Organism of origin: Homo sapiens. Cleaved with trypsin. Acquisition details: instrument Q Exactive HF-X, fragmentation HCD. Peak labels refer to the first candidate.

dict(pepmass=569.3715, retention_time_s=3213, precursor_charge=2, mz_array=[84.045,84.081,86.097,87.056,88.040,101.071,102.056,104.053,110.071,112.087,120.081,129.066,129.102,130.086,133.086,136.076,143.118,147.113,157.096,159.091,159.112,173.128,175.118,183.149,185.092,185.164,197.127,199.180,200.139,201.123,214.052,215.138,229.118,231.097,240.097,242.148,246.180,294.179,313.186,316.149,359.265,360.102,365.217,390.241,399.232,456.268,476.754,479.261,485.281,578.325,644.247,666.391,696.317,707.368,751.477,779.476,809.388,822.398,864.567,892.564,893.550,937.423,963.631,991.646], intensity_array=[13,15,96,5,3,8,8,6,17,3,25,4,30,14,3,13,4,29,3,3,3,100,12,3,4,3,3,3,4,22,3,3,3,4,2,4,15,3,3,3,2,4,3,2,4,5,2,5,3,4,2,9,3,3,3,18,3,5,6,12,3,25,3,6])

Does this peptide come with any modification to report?
None to report.

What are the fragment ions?
- y1, 147.113
- y2, 246.180
- y3, 359.265
- b3, 399.232
- b6, 666.391
- b7, 779.476
- b7(2+), 390.241
- b8, 892.564
- y1-18, 129.102
- y1-17, 130.086
- y9-18, 963.631
- b4-17, 479.261
- a7, 751.477
- a8, 864.567
- E-18 immonium, 84.045
- K-17 immonium, 84.081
- L/I immonium, 86.097
- E immonium, 102.056
- R-17 immonium, 112.087

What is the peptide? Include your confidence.
RLEPLGIIVK, 0.99
Probable co-eluting peptide: SLDDEVNAFK/2 at m/z 569.27, with b2 201.123, y2 294.179, b3 316.149, y3 365.217, y5 578.325, y6 707.368, y7 822.398, y8 937.423